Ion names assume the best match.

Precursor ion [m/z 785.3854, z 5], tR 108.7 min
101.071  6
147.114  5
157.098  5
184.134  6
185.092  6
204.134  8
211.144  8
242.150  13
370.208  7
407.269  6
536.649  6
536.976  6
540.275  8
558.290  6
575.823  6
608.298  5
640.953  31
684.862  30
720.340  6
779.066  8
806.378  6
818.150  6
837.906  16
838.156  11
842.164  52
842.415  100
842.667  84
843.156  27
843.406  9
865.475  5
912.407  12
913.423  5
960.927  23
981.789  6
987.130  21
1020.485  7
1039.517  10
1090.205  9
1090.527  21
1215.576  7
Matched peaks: y1 (147.114), y2 (204.134), y11 (1215.576), y11++ (608.298), y13++ (720.340), y17++ (912.407), y18++ (960.927), y18+++ (640.953), y27+++ (987.130), y30+++ (1090.205), b3 (242.150), b4 (370.208), b6 (558.290), b9 (865.475), b6-H2O (540.275), a2 (101.071), int. PPIV (407.269)
Best match: AGLQTSPPIVPLDRETQAQPPDGDHSPGNHEQSYVGK (highly likely)
Modified residues: none | Theoretical neutral mass: 3921.8882 Da | Precursor error: +0.6 ppm | Matched intensity: 29% | Bond coverage: 12 of 36 | From protein: Peroxisomal membrane protein PEX16 (PEX16, Q9Y5Y5) | Protein positions: 133-169 | Observed mass: 3921.891 Da | Order taken from the database: A1-L3, T5-S6, P8-I9, P11-Q19, P21-D24, H25-S26, P27-V35

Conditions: The sample material stems from Homo sapiens. Sample conditions: method: Q Exactive, LC-MS/MS. Protein cleavage by trypsin. Spectra were acquired by HCD fragmentation.